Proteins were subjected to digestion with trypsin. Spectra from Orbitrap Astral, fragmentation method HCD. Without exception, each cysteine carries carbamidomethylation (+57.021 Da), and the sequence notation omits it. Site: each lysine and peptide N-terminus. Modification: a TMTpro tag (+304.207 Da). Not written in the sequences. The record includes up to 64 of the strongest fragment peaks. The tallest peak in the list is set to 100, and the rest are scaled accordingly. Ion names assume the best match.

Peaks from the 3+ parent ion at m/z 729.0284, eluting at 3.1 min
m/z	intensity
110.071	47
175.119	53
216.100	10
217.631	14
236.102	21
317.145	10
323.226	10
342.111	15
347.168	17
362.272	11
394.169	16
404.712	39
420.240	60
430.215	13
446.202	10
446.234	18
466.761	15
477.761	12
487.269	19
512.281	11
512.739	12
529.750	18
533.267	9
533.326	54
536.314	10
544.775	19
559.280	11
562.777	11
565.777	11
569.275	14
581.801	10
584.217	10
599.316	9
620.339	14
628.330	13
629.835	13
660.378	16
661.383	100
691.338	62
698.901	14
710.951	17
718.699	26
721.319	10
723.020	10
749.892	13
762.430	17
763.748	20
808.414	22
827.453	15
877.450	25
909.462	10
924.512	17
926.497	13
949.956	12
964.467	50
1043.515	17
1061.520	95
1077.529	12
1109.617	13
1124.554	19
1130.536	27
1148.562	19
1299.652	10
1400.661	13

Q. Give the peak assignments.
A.
y1 +R: 175.12
y3 +GD: 347.17
y4 +V: 446.23
y5 +S: 533.27
y7 +SA: 691.34
y10 +SSV: 964.47
y11 +P: 1061.52
y12 +S: 1148.56
b1 +D: 420.24
b2 +I: 533.33
b3 +Q: 661.38
b4 +M[Oxidation]: 808.41
b5 +T: 909.46
b7 +QS: 1124.55
y9-H2O++: 430.22
y11-H2O: 1043.52
y12-H2O: 1130.54
y12-H2O++: 565.78
precursor-H2O+++: 723.02
int. TQS: 317.15

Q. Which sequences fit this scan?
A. DIQM[Oxidation]TQSPSSVSASVGDR
Match probability: 99%
Not ruled out: none

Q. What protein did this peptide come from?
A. Immunoglobulin kappa variable 1D-12 (IGKV1D-12, P01611), residues 23 to 40 (shared; other genes: 1).

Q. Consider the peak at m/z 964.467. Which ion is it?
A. The signal at m/z 964.467 is annotated y10: the last 10 residues (SSVSASVGDR), charge 1+.

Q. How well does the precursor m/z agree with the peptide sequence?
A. That is an error of -0.9 ppm, since the calculated m/z is 729.0290.

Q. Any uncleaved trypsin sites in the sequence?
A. No site was missed.